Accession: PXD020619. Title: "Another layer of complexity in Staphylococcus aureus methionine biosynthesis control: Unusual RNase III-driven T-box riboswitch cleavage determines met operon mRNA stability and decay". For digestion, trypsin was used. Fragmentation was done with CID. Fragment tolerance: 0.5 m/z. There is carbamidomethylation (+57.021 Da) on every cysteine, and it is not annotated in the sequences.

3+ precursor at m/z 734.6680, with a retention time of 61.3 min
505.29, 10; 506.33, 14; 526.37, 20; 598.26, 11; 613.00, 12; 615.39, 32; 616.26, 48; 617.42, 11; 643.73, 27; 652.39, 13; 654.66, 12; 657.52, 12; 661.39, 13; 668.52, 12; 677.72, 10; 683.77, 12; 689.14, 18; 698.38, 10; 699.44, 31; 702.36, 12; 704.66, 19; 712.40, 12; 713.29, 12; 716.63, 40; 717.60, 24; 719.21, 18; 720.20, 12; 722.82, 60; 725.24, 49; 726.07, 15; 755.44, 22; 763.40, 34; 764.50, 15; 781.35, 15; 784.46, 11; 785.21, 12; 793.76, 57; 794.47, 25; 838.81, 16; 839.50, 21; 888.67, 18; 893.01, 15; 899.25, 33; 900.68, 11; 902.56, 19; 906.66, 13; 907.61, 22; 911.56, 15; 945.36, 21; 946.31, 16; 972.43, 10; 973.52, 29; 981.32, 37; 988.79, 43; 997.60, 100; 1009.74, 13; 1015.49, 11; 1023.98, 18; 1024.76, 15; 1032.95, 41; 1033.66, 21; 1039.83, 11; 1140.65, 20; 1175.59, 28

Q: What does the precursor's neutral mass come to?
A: Using (m/z − 1.00728) × 3, the mass is 2200.982 Da.

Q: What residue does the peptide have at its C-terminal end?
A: K, that is, lysine.

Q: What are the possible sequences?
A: HAYEDFK(+8.01)QSDAFNDHFSK(+8.01) [near certain, 99%]

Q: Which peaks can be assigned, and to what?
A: 526.37 y4, 755.44 y6, 902.56 y7, 973.52 y8, 1175.59 y10, 652.39 y11^2, 793.76 y13^2, 997.60 y16^2, 1032.95 y17^2, 616.26 b5, 763.40 b6, 615.39 b10^2, 781.35 b13^2, 981.32 b16^2, 598.26 b5-H2O, 617.42 b5 iso1, 764.50 b6 iso1

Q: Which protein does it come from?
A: Signal transduction protein TRAP (traP, Q7A2Q4), residues 124 to 141.